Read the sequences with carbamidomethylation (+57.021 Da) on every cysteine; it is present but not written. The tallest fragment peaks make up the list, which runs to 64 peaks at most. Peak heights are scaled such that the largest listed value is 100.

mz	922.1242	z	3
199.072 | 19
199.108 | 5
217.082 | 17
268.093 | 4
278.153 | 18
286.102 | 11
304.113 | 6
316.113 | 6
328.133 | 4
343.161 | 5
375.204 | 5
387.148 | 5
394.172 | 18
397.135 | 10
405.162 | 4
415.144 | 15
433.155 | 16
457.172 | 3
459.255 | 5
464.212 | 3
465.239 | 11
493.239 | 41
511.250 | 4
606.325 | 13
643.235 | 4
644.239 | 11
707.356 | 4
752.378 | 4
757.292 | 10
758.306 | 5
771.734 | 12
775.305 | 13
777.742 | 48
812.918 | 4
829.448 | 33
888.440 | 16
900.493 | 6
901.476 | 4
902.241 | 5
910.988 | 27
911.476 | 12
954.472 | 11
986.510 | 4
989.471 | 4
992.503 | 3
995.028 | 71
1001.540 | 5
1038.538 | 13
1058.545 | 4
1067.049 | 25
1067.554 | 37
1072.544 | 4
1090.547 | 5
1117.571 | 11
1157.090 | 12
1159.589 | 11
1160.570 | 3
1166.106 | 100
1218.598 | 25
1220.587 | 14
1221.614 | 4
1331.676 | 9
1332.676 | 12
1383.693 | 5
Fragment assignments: 829.448 y8; 900.493 y9 +A; 1001.540 y10 +T; 1159.589 y12 +SA; 1383.693 y14 +HS; 812.918 y16^2 +IQ; 910.988 y18^2 +PV; 995.028 y20^2 +PA; 1038.538 y21^2 +S; 1067.049 y22^2 +G; 1117.571 y23^2 +T; 1166.106 y24^2 +P; 217.082 b2 +ES; 304.113 b3 +S; 433.155 b4 +E; 775.305 b8; 986.510 y20-NH3^2; 1058.545 y22-NH3^2; 1157.090 y24-H2O^2; 1221.614 y25-H2O^2; 199.072 b2-H2O; 286.102 b3-H2O; 415.144 b4-H2O; 757.292 b8-H2O; 405.162 a4; 199.108 int(PT); 343.161 int(PTGS); 511.250 int(PTGSPA); 1067.554 y22^2 M+1
Rank 1: ESSEPTGSPAPVIQHSSATAPSNGLSVR with an M+1 precursor
How sure: probable, 90%
Modified residues: none
Theoretical neutral mass: 2762.3471 Da
Intensity explained: 58%
Protein: Cyclic AMP-dependent transcription factor ATF-7 (ATF7, P17544)
Species: Homo sapiens
Observed mass: 2763.351 Da (M+1 peak)
Order not shown by the fragments: E1-S2, P9-A10, P11-V12, I13-Q14, H15-S16, S17-A18, P21-R28

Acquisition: Sample source (organism): Homo sapiens. Sample details: strain: U2OS; treatment: hydroxyurea; time: 2 h; extract: His10-SUMO-2 conjugate purification (denaturing). Proteins were proteolysed with trypsin. These are HCD spectra.